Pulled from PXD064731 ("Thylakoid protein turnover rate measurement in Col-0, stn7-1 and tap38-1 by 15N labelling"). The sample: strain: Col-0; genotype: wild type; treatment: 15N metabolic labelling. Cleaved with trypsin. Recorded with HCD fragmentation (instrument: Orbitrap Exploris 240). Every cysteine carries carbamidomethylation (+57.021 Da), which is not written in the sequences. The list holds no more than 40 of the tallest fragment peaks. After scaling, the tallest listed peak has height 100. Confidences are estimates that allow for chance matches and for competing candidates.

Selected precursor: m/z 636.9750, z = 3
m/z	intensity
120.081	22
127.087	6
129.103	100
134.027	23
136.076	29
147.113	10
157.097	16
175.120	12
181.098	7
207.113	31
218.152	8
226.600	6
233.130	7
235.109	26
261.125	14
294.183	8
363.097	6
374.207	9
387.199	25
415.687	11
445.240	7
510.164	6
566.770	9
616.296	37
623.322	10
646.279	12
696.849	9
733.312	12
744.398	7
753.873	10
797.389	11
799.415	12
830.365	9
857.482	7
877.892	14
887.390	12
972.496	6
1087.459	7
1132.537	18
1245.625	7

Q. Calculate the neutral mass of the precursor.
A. (m/z − 1.00728) × 3 = 1907.903 Da.

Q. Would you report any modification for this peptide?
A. No.

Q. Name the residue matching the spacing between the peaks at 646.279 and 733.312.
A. The two peaks differ by 87.033; this matches serine (S), residue mass 87.032.

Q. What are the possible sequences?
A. AYLPTLYAEGPSGSDPDR
Certainty: 0.99
Other candidates: none

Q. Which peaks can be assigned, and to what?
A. [(207.113, "a2"), (136.076, "immonium Y"), (235.109, "b2"), (387.199, "y3"), (175.120, "y1"), (733.312, "y7"), (646.279, "y6"), (887.390, "y9"), (415.687, "y8++"), (830.365, "y8"), (374.207, "internal-YLP"), (1245.625, "b12-H2O"), (445.240, "b4"), (1087.459, "y11")]

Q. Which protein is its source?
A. D-glycerate 3-kinase, chloroplastic (GLYK, Q944I4), residues 423 to 440 (not unique: other genes encoding it, 2).

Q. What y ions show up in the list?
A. y1, y3, y6, y7, y8, y9 and y11.